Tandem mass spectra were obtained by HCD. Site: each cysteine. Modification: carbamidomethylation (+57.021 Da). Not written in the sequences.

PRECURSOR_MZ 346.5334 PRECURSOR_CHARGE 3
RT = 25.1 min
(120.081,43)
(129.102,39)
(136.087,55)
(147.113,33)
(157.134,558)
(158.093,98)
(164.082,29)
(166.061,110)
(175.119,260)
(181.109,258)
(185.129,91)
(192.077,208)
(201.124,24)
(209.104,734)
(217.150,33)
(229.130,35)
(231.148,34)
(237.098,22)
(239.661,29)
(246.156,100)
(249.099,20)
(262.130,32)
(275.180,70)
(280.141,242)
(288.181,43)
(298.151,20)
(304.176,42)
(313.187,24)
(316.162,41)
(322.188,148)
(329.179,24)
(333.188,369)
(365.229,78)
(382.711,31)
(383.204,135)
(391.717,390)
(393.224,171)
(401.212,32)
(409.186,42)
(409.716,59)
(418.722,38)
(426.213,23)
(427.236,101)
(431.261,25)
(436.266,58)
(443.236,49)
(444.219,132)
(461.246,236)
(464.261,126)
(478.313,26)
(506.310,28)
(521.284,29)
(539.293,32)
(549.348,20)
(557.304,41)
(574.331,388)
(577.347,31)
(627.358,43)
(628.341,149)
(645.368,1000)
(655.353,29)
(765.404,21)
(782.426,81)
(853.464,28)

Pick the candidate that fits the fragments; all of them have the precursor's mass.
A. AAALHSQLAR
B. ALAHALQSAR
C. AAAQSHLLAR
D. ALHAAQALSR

Option B, ALAHALQSAR.

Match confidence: near certain
Matched peaks:
  157.134 a2
  158.093 y1-17
  175.119 y1
  181.109 AH-28 internal
  185.129 b2
  209.104 AH internal
  229.130 y2-17
  246.156 y2
  280.141 AHA internal
  313.187 ALQ internal
  316.162 y3-17
  322.188 LAH internal
  333.188 y3
  365.229 a4
  382.711 y7-18^2+
  383.204 y7-17^2+
  391.717 y7^2+
  393.224 b4
  418.722 y8-17^2+
  427.236 y8^2+
  436.266 a5
  443.236 y4-18
  444.219 y4-17
  461.246 y4
  464.261 b5
  549.348 a6
  557.304 y5-17
  574.331 y5
  577.347 b6
  627.358 y6-18
  628.341 y6-17
  645.368 y6
  765.404 y7-17
  782.426 y7
  853.464 y8